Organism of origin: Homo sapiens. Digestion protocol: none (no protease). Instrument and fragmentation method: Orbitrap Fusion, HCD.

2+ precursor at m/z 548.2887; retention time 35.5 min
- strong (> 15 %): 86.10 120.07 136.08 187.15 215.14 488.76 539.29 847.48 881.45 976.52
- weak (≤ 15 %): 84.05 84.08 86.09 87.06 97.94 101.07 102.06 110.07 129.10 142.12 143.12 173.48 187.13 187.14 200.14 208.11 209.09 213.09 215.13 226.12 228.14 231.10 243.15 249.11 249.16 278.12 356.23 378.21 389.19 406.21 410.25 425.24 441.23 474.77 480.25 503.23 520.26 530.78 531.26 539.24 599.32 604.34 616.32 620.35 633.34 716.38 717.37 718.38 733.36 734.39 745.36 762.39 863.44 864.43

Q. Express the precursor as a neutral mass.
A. Mass (neutral) 1094.563 Da, computed as (m/z − 1.00728) × 2.

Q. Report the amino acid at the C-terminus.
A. T = threonine.

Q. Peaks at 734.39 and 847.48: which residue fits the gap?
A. Observed difference: 113.09. Matching residue: leucine or isoleucine (L/I). Residue mass: 113.08.

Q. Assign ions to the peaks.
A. y1 +T 120.07, y2 +E 249.11, y5 +KNI 604.34, y6 +N 718.38, y7 +Y 881.45, y7^2+ 441.23, b2 +TL 215.14, b3 +Y 378.21, b5 +NK 620.35, b6 +N 734.39, b7 +I 847.48, b8 +E 976.52, b8^2+ 488.76, y1-H2O 102.06, y2-H2O 231.10, y7-H2O 863.44, y7-NH3 864.43, b6-H2O 716.38, b6-NH3 717.37, b8-NH3^2+ 480.25, a2 187.15, p-H2O^2+ 539.29, internal-NI-CO 200.14, internal-NI 228.14, internal-NK 243.15, internal-YN 278.12, internal-KNI 356.23, internal-YNK 406.21, internal-YNKN 520.26, immonium E-H2O 84.05, immonium K-NH3 84.08, immonium L/I 86.10, immonium N 87.06, immonium Y 136.08

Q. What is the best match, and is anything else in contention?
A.
1) TLYNKNIET - secure

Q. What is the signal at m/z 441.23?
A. That's y7^2+ at m/z 441.23, in other words the last 7 residues (YNKNIET), charge 2+.

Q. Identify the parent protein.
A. Nck-associated protein 1-like (NCKAP1L, P55160), residues 1046 to 1054.